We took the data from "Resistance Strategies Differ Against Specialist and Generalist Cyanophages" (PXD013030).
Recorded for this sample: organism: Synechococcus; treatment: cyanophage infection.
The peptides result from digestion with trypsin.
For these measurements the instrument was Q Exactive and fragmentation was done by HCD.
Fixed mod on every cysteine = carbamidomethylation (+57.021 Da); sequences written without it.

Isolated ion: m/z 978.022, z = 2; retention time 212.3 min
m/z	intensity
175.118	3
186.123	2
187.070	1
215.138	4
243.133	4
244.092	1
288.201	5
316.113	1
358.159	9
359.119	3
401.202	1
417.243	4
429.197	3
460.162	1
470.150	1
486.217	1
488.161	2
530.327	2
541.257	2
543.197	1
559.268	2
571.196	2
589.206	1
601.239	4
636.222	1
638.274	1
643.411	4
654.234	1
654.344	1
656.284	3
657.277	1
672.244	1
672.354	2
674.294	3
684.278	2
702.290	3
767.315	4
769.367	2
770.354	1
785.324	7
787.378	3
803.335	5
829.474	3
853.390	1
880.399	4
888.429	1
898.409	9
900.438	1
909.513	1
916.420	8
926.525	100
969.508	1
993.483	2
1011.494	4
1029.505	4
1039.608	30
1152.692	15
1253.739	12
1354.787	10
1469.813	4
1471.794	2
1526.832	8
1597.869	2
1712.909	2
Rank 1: IEDAGDTTLLPGELIELR
How sure: weak
Close rivals: IEDAGDTTLLPGELIEIR (weak)
Neutral mass: 1954.029 Da
Peak annotations under the best match: y1 (175.118); y2 (288.201); y3 (417.243); y4 (530.327); y5 (643.411); y7 (829.474); y8 (926.525); y9 (1039.608); y10 (1152.692); y11 (1253.739); y12 (1354.787); y13 (1469.813); y14 (1526.832); y15 (1597.869); y16 (1712.909); b2 (243.133); b3 (358.159); b4 (429.197); b5 (486.217); b6 (601.239); b7 (702.290); b8 (803.335); b9 (916.420); b10 (1029.505); b7-H2O (684.278); b8-H2O (785.324); b9-H2O (898.409); b10-H2O (1011.494); a2 (215.138); a4 (401.202); a7 (674.294); a9 (888.429); p-NH3++ (969.508); internal DA (187.070); internal DAG (244.092); internal EDA (316.113); internal DAGD (359.119)